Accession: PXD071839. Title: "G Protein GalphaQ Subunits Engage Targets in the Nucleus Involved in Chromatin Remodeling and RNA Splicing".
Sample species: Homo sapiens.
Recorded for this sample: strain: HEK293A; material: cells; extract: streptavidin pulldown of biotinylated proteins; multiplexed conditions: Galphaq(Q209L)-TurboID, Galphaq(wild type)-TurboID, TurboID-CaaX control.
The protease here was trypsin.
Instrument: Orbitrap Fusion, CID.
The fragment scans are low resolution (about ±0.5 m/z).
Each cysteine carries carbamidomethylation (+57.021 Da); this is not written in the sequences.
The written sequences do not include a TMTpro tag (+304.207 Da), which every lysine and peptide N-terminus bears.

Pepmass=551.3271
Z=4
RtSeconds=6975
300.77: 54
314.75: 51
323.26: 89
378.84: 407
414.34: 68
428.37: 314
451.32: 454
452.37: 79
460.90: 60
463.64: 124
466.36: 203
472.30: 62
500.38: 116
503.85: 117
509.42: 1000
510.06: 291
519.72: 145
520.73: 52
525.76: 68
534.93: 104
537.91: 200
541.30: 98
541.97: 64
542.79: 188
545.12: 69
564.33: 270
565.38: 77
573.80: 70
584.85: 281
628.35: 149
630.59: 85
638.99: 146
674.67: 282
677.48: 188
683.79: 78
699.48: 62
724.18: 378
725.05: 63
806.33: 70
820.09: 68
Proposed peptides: {"VSHQVAYGLHELLK": "99%"}
Calculated monoisotopic mass: 2201.2818 Da
Matched intensity: 69%
Protein: Golgi-specific brefeldin A-resistance guanine nucleotide exchange factor 1 (GBF1, Q92538)
Protein positions: 1239-1252
Stretches of unproven order: V1-H3, Y7-G8
Fragment assignments:
mz,ion
314.75,b3 2+
378.84,b4 2+
428.37,b5 2+
451.32,y1
452.37,y1 isotope
466.36,b10 3+
472.30,y5 2+
509.42,b11 3+
564.33,y2
565.38,y2 isotope
573.80,b8 2+
584.85,b13 3+
628.35,b3
630.59,b9 2+
638.99,y8 2+
674.67,y9 2+
677.48,y3
724.18,y10 2+
806.33,y4
820.09,b12 2+